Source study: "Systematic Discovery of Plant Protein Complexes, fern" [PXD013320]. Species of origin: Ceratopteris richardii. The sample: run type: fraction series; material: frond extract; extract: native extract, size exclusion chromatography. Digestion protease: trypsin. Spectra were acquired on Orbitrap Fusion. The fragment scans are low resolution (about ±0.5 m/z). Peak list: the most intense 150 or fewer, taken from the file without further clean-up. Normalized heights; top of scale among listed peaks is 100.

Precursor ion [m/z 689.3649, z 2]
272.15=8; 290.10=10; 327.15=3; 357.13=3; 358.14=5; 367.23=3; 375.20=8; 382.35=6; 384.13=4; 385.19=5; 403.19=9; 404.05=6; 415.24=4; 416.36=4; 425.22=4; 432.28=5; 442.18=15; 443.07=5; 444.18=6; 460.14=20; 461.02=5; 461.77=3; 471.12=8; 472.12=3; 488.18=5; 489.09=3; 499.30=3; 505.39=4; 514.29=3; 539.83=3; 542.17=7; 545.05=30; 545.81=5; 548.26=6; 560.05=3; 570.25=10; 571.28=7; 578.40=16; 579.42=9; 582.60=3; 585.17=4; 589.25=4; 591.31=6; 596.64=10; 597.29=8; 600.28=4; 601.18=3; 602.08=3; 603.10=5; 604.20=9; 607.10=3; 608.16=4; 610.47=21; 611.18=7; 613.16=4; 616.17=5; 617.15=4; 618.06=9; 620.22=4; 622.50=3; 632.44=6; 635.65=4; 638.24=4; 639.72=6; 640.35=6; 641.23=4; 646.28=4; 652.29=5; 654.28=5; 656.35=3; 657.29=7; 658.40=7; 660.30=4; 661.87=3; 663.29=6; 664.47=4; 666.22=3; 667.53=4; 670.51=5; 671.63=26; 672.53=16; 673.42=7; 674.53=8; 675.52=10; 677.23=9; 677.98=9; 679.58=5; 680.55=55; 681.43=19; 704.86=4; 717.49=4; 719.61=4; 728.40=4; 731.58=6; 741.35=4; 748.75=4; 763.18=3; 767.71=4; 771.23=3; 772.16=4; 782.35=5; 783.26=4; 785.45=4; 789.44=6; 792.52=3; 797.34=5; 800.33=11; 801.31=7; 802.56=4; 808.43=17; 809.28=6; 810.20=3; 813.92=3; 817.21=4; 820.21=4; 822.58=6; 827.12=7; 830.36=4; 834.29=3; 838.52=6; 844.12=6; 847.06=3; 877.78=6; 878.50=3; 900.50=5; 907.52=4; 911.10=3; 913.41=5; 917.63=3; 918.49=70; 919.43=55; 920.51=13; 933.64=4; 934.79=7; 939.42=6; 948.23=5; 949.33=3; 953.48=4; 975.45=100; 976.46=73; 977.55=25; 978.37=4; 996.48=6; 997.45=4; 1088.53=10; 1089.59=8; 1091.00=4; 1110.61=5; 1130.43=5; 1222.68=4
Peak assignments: 578.40 (y5), 918.49 (y8), 975.45 (y9), 1088.53 (y10), 545.05 (y10^2), 610.47 (y11^2), 290.10 (b3), 403.19 (b4), 460.14 (b5), 800.33 (b8), 996.48 (b10), 1222.68 (b12), 900.50 (y8-18), 272.15 (b3-18), 385.19 (b4-18), 442.18 (b5-18), 654.28 (b7-18), 782.35 (b8-18), 375.20 (a4), 680.55 (prec-18^2), 443.07 (b5-18+i), 461.02 (b5+i), 801.31 (b8+i), 976.46 (y9+i), 997.45 (b10+i), 1089.59 (y10+i)
Best match: GTMLGPDQPVILH
Confidence in the match: 0.99
Modified residues: none | Monoisotopic mass: 1376.7122 Da | Explained intensity: 41% | Organism: Ceratopteris richardii | Precursor neutral mass: 1376.715 Da | Stretches of unproven order: G1-T2, P6-Q8, P9-V10